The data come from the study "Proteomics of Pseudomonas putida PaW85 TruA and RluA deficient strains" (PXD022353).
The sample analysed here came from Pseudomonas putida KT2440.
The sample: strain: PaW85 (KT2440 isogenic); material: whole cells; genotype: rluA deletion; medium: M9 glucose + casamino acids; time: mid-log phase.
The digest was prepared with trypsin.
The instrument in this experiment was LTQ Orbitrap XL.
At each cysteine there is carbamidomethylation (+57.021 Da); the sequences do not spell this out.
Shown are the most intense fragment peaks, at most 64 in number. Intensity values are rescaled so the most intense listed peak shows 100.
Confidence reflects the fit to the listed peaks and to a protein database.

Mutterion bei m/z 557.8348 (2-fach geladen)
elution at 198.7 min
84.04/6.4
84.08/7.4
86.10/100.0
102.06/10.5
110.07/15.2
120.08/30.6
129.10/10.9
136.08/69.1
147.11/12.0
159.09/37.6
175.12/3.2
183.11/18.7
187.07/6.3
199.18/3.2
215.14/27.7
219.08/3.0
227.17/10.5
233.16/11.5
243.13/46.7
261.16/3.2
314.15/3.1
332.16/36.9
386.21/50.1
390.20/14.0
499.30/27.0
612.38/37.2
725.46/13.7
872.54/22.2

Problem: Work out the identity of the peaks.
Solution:
| m/z | ion |
|---|---|
| 84.04 | imm(E-H2O) |
| 86.10 | imm(L/I) |
| 102.06 | imm(E) |
| 120.08 | imm(F) |
| 175.12 | y1 |
| 199.18 | internal LL-CO |
| 215.14 | a2 |
| 227.17 | internal LL |
| 233.16 | internal FL-CO |
| 243.13 | b2 |
| 261.16 | internal FL |
| 386.21 | y4 |
| 390.20 | b3 |
| 499.30 | y5 |
| 612.38 | y6 |
| 725.46 | y7 |
| 872.54 | y8 |

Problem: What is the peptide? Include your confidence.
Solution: LEFLLLPGGR
Match confidence: confident, 99%
Other contenders: -

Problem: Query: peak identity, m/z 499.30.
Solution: The signal at m/z 499.30 corresponds to y5, namely the last 5 residues (LPGGR), charge 1+.

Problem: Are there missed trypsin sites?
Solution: Count: 0.